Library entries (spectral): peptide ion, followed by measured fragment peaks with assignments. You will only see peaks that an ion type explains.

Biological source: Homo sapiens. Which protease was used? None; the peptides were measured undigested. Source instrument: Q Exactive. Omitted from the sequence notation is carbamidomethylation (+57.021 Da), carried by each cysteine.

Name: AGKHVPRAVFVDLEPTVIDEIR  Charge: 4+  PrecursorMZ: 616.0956
1519.830: 0.86 <b14>; 1390.785: 0.64 <b13>; 1277.701: 1.00 <b12>; 942.516: 0.67 <y8>; 924.499: 0.11 <y8-H2O>
845.465: 0.18 <y7>; 744.419: 0.15 <y6>; 645.353: 0.28 <y5>; 532.266: 0.24 <y4>; 493.287: 0.04 <b5>
417.243: 0.09 <y3>; 376.205: 0.05 <b4-H2O>; 288.202: 0.12 <y2>; 247.142: 0.02 <b5^2>; 199.107: 0.09 <int PT>
181.097: 0.09 <int PT-H2O>; 175.119: 0.06 <y1>; 171.113: 0.05 <int AV>; 120.081: 0.10 <b3-H2O^2>; 110.072: 0.04 <imm. H>
102.055: 0.15 <imm. E>; 101.071: 0.02 <a2>
Certainty: 99%